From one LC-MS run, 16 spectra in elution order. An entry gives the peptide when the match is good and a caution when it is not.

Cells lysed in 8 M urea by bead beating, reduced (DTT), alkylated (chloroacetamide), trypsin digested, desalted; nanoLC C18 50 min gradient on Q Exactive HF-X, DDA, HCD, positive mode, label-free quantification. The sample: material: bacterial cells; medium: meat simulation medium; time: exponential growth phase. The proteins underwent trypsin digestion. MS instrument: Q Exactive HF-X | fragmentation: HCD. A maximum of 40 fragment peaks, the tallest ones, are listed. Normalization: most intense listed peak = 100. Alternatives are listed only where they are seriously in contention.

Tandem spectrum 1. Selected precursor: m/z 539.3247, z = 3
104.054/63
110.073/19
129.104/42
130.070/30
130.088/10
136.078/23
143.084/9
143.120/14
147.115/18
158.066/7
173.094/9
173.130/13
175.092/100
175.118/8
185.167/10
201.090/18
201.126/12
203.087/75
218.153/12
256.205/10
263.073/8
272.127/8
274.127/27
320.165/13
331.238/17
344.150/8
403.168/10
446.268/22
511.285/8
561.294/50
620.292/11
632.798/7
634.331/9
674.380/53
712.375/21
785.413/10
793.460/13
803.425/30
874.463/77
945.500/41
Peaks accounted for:
- 147.115: y1
- 511.285: y8^2
- 130.088: y1-NH3
- 129.104: a2
- 104.054: immonium M
- 136.078: immonium Y
Best candidate: GVVKPIPTLYRPM(ox)K isolated at M+1 [30%]

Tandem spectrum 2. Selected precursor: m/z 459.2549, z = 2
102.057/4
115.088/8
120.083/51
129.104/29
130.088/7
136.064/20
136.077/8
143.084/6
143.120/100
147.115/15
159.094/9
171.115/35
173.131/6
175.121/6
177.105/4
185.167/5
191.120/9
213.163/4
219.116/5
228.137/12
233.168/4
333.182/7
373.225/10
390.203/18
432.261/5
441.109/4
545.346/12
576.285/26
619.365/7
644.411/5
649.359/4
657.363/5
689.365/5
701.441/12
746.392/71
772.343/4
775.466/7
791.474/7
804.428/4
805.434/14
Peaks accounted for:
- 147.115: y1
- 333.182: y3
- 390.203: y4
- 576.285: y5
- 689.365: y6
- 746.392: y7
- 171.115: b2
- 228.137: b3
- 129.104: y1-H2O
- 130.088: y1-NH3
- 143.120: a2
- 102.057: immonium E
- 159.094: immonium W
Best candidate: AVGLWGGEK isolated at M+1 [99%]
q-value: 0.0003; Source protein: Peptide ABC transporter substrate-binding protein (KIJ07_01285, A0ABS7V110); Taxon: Leuconostoc gelidum

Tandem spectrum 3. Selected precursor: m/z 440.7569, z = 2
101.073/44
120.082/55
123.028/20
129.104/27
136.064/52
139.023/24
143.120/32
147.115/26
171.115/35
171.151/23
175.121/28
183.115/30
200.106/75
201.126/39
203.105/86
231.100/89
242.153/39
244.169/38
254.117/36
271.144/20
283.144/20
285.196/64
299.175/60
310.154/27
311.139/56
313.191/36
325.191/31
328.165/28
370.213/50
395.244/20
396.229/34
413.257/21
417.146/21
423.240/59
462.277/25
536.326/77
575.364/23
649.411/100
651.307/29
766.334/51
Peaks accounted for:
- 175.121: y1
- 423.240: y3
- 536.326: y4
- 649.411: y5
- 231.100: b2
- 203.105: a2
- 120.082: immonium F
Best candidate: TEILFTR isolated at M+1 [95%]
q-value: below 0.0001

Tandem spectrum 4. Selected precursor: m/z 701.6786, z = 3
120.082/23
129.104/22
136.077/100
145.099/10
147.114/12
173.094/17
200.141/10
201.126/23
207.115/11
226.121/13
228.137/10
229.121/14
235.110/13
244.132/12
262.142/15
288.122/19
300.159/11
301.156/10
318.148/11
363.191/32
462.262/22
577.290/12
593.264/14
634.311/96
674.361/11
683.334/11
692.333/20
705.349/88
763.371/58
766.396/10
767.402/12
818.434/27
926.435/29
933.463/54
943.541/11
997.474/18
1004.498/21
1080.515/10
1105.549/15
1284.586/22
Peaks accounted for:
- 147.114: y1
- 262.142: y2
- 363.191: y3
- 462.262: y4
- 577.290: y5
- 634.311: y6
- 705.349: y7
- 818.434: y8
- 933.463: y9
- 1004.498: y10
- 1105.549: y11
- 244.132: b2
- 593.264: b5
- 692.333: b6
- 763.371: b7
- 926.435: b8
- 997.474: b9
- 1284.586: b12
- 129.104: y1-H2O
- 173.094: y3-H2O^2
- 226.121: b2-H2O
- 1080.515: b10-H2O
- 200.141: internal-KA
- 201.126: internal-VT
- 207.115: internal-AY-CO
- 229.121: internal-DL
- 235.110: internal-AY
- 288.122: internal-TAD
- 300.159: internal-ADL
- 136.077: immonium Y
Best candidate: DKAYDVAYATADLAGDVTDK isolated at M+1 [99%]
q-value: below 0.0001

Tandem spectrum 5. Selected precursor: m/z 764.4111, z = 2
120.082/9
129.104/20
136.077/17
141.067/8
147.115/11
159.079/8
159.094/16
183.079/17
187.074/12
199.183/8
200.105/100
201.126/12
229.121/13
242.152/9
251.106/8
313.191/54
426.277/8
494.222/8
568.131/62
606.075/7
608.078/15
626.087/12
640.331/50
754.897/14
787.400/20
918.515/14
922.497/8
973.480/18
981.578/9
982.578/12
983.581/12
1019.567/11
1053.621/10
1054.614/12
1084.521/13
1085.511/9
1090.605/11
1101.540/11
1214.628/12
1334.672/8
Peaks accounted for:
- 147.115: y1
- 640.331: y6
- 787.400: y7
- 973.480: y8
- 1101.540: y9
- 1214.628: y10
- 200.105: b2
- 313.191: b3
- 426.277: b4
- 129.104: y1-H2O
- 201.126: y2-NH3
- 1084.521: y9-NH3
- 183.079: b2-NH3
- 754.897: p-H2O^2
- 242.152: internal-QI
- 494.222: internal-PGHMA
- 120.082: immonium F
- 159.094: immonium W
Best candidate: AQIIQWFPGHMAK isolated at M+1 [99%]
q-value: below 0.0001

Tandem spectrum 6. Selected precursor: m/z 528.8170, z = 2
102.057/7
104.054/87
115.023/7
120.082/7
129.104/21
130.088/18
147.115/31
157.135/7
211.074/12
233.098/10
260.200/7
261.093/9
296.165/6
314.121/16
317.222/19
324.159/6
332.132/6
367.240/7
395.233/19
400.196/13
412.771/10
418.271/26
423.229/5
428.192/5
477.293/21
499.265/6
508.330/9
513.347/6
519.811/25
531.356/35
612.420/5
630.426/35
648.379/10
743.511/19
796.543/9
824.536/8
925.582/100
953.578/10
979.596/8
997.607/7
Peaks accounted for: none made
Best candidate: unknown

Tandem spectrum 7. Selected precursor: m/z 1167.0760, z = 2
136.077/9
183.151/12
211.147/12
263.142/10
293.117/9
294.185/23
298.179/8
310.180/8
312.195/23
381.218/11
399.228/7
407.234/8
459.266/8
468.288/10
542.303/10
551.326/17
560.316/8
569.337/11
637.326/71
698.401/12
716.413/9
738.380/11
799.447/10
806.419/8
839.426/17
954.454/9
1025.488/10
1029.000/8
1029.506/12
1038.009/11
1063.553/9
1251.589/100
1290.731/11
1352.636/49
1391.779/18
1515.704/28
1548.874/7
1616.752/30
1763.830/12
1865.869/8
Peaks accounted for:
- 310.180: y2
- 637.326: y5
- 738.380: y6
- 839.426: y7
- 954.454: y8
- 1025.488: y9
- 1251.589: y11
- 1352.636: y12
- 1515.704: y13
- 1616.752: y14
- 1763.830: y15
- 1038.009: y18^2
- 468.288: b5
- 569.337: b6
- 716.413: b7
- 1029.000: y18-H2O^2
- 1029.506: y18-NH3^2
- 551.326: b6-H2O
- 698.401: b7-H2O
- 799.447: b8-H2O
- 1063.553: b10-H2O
- 183.151: internal-PL-CO
- 211.147: internal-PL
- 294.185: internal-PLT-H2O
- 298.179: internal-SPL
- 312.195: internal-PLT
- 399.228: internal-SPLT
- 459.266: internal-PLTF
- 560.316: internal-PLTFT
- 136.077: immonium Y
Best candidate: VASPLTFTYTPEADTTPETYK isolated at M+1 [99%]
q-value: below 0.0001

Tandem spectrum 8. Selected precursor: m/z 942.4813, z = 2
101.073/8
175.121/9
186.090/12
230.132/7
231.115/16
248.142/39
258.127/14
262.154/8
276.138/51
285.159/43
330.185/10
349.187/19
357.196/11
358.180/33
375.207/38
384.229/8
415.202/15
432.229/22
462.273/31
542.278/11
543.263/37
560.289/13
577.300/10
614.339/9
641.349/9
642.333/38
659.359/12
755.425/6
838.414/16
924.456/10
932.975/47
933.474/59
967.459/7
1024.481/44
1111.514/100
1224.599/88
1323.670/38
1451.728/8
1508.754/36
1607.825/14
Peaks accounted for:
- 175.121: y1
- 262.154: y2
- 349.187: y3
- 462.273: y4
- 577.300: y5
- 838.414: y7
- 967.459: y8
- 1024.481: y9
- 1111.514: y10
- 1224.599: y11
- 1323.670: y12
- 1451.728: y13
- 1508.754: y14
- 1607.825: y15
- 276.138: b2
- 375.207: b3
- 432.229: b4
- 560.289: b5
- 659.359: b6
- 258.127: b2-H2O
- 357.196: b3-H2O
- 358.180: b3-NH3
- 415.202: b4-NH3
- 542.278: b5-H2O
- 543.263: b5-NH3
- 641.349: b6-H2O
- 642.333: b6-NH3
- 755.425: b7-NH3
- 101.073: a1
- 248.142: a2
- 932.975: p-H2O^2
- 933.474: p-NH3^2
- 186.090: internal-GQ
- 285.159: internal-VGQ
- 384.229: internal-VGQV
Best candidate: QFVGQVISGENFDLSSR isolated at M+1 [99%]
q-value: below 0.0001; Source protein: Toxin-antitoxin system HicB family antitoxin (KIJ07_06445, A0ABS7V3T5); Taxon: Leuconostoc gelidum

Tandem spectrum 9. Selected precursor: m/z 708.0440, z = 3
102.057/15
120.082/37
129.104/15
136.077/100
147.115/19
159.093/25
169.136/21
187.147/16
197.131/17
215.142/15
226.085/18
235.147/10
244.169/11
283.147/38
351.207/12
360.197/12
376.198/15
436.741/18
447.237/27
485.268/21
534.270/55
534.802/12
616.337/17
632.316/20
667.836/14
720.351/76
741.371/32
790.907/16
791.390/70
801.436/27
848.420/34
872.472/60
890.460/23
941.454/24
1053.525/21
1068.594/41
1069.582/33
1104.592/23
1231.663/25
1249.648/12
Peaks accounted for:
- 376.198: y3
- 447.237: y4
- 534.270: y5
- 720.351: y6
- 791.390: y7
- 890.460: y8
- 1053.525: y9
- 1249.648: y11
- 801.436: b7
- 872.472: b8
- 436.741: b8^2
- 485.268: b9^2
- 1068.594: b10
- 534.802: b10^2
- 1231.663: b11
- 616.337: b11^2
- 169.136: internal-PV-CO
- 187.147: internal-LT-CO
- 197.131: internal-PV
- 215.142: internal-LT
- 360.197: internal-PVY
- 102.057: immonium E
- 120.082: immonium F
- 136.077: immonium Y
- 159.093: immonium W
Best candidate: RLTPGFEAPVYVAWSASNR isolated at M+1 [99%]
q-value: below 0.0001

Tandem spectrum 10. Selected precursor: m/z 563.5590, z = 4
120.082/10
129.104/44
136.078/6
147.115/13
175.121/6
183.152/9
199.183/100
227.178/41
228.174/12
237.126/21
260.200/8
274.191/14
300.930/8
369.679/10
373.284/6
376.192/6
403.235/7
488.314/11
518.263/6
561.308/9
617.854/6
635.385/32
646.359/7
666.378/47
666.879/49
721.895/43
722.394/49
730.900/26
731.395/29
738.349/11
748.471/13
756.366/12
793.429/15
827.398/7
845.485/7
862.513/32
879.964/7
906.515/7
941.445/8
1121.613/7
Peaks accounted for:
- 147.115: y1
- 260.200: y2
- 373.284: y3
- 879.964: y15^2
- 227.178: b2
- 129.104: y1-H2O
- 199.183: a2
- 120.082: immonium F
- 136.078: immonium Y
Best candidate: IITYGTFDMLHYGHINLLK isolated at M+2 [85%]
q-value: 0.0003; Source protein: Glycerol-3-phosphate cytidylyltransferase (tagD, A0AB35FXB4); Taxon: Leuconostoc gelidum

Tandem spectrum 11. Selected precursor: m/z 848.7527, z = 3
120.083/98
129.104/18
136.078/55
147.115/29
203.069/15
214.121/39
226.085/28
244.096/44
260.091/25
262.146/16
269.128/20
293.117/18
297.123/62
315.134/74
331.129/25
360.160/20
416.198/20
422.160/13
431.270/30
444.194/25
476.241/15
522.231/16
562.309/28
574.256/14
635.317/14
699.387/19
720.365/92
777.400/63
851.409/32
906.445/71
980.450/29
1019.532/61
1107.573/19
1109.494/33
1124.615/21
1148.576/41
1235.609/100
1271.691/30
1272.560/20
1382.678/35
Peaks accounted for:
- 147.115: y1
- 262.146: y2
- 476.241: y4
- 720.365: y6
- 851.409: y7
- 980.450: y8
- 1109.494: y9
- 1272.560: y10
- 203.069: b2
- 260.091: b3
- 331.129: b4
- 699.387: b7
- 1124.615: b11
- 1271.691: b12
- 129.104: y1-H2O
- 244.096: internal-DGA
- 360.160: internal-PFD
- 422.160: internal-YEE
- 574.256: internal-PFDVD
- 120.083: immonium F
- 136.078: immonium Y
Best candidate: SDGAVLRPNITFYEEMPFDVDK isolated at M+1 [99%]
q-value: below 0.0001; Source protein: protein acetyllysine N-acetyltransferase (KII88_02725, A0AB35FYM8); Taxon: Leuconostoc gelidum

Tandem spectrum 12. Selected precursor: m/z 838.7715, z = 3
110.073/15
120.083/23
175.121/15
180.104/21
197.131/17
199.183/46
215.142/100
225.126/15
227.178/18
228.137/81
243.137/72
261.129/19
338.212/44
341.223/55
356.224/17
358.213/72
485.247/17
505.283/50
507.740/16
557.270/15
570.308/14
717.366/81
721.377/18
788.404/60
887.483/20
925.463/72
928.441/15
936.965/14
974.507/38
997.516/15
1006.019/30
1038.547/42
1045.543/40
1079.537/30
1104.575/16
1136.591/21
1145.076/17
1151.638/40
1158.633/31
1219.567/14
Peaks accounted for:
- 358.213: y3
- 505.283: y4
- 717.366: y6
- 788.404: y7
- 974.507: y9
- 1045.543: y10
- 1158.633: y11
- 1006.019: y19^2
- 1079.537: y20^2
- 243.137: b2
- 356.224: b3
- 997.516: y19-NH3^2
- 225.126: b2-H2O
- 338.212: b3-H2O
- 485.247: b4-H2O
- 215.142: a2
- 199.183: internal-II-CO
- 227.178: internal-II
- 261.129: internal-IM(ox)
- 110.073: immonium H
- 120.083: immonium F
Best candidate: EIIM(ox)GDTEIHTVLASVAPDFPNK isolated at M+1 [90%]
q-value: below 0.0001; Source protein: HD domain-containing protein (KII88_07120, A0AB35G0I7); Taxon: Leuconostoc gelidum

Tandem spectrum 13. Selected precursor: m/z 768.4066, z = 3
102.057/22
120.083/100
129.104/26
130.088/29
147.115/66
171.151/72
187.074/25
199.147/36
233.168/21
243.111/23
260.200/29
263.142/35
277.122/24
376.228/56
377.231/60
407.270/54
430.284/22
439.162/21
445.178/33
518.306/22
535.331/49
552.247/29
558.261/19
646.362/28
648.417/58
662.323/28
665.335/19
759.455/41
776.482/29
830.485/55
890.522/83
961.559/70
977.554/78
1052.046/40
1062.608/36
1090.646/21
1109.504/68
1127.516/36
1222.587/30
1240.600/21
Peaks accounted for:
- 147.115: y1
- 260.200: y2
- 407.270: y3
- 535.331: y4
- 648.417: y5
- 776.482: y6
- 890.522: y7
- 961.559: y8
- 1062.608: y9
- 187.074: b2
- 1127.516: b10
- 1240.600: b11
- 129.104: y1-H2O
- 130.088: y1-NH3
- 518.306: y4-NH3
- 759.455: y6-NH3
- 445.178: b4-H2O
- 558.261: b5-H2O
- 1109.504: b10-H2O
- 1222.587: b11-H2O
- 662.323: b12-H2O^2
- 102.057: a1
- 243.111: internal-NQ
- 277.122: internal-FE
- 439.162: internal-HADD
- 120.083: immonium F
Best candidate: EGFEILHADDLTANQIQFLK isolated at M+1 [99%]
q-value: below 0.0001; Source protein: Polyphosphate kinase (ppk, A0AB35G0G9); Taxon: Leuconostoc gelidum

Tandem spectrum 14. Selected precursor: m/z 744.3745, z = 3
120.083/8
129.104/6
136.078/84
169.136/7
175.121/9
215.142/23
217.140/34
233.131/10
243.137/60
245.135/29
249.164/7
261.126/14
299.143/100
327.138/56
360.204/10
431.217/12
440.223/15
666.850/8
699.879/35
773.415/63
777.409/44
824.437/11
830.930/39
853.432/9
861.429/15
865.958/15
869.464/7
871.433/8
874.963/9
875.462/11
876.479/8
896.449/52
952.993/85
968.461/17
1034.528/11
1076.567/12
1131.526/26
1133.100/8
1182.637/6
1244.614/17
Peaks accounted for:
- 175.121: y1
- 861.429: y7
- 431.217: y7^2
- 699.879: y12^2
- 773.415: y13^2
- 830.930: y14^2
- 896.449: y15^2
- 952.993: y16^2
- 1034.528: y17^2
- 327.138: b2
- 440.223: b3
- 299.143: a2
- 217.140: internal-LM-CO
- 245.135: internal-LM
- 120.083: immonium F
- 136.078: immonium Y
Best candidate: YYLMDFPVLLN(deam)GETENRR [85%]
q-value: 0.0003

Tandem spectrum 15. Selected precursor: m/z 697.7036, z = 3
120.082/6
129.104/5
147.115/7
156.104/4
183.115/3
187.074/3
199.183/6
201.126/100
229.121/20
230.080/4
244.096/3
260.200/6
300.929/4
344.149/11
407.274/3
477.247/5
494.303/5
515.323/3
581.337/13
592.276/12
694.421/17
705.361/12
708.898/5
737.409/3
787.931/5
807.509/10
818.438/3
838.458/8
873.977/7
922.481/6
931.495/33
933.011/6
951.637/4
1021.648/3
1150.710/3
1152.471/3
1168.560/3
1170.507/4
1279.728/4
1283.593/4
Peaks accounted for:
- 147.115: y1
- 260.200: y2
- 407.274: y3
- 494.303: y4
- 581.337: y5
- 694.421: y6
- 807.509: y7
- 1021.648: y9
- 1279.728: y11
- 708.898: y12^2
- 737.409: y13^2
- 787.931: y14^2
- 838.458: y15^2
- 873.977: y16^2
- 931.495: y17^2
- 229.121: b2
- 344.149: b3
- 1170.507: b11
- 1283.593: b12
- 129.104: y1-H2O
- 922.481: y17-H2O^2
- 201.126: a2
- 187.074: internal-DA
- 120.082: immonium F
Best candidate: DIDATTGHEETLILSSFLK isolated at M+1 [99%]
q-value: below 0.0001; Source protein: Helix-turn-helix domain-containing protein (KII88_04215, A0AB35FZ01); Taxon: Leuconostoc gelidum

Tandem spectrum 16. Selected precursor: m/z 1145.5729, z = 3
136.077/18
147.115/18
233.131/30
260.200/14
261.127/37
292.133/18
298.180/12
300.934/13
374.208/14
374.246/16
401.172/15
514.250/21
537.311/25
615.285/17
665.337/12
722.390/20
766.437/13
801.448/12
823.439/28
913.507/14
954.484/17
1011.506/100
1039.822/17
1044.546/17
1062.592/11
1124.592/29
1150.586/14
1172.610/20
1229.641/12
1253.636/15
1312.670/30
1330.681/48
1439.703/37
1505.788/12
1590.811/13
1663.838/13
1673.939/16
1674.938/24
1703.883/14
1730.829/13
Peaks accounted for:
- 147.115: y1
- 260.200: y2
- 374.246: y3
- 537.311: y4
- 722.390: y6
- 823.439: y7
- 954.484: y8
- 1011.506: y9
- 1124.592: y10
- 1253.636: y11
- 1439.703: y13
- 1730.829: y15
- 766.437: b7
- 913.507: b8
- 1044.546: b9
- 1172.610: b10
- 1229.641: b11
- 1330.681: b12
- 1590.811: b14
- 1703.883: b15
- 1312.670: b12-H2O
- 233.131: internal-PY-CO
- 261.127: internal-PY
- 292.133: internal-YQ
- 665.337: internal-PYIYQ
- 136.077: immonium Y
Best candidate: MVATLLHFMQGTPYIYQGEEIGMTNAYNLK isolated at M+1 [99%]
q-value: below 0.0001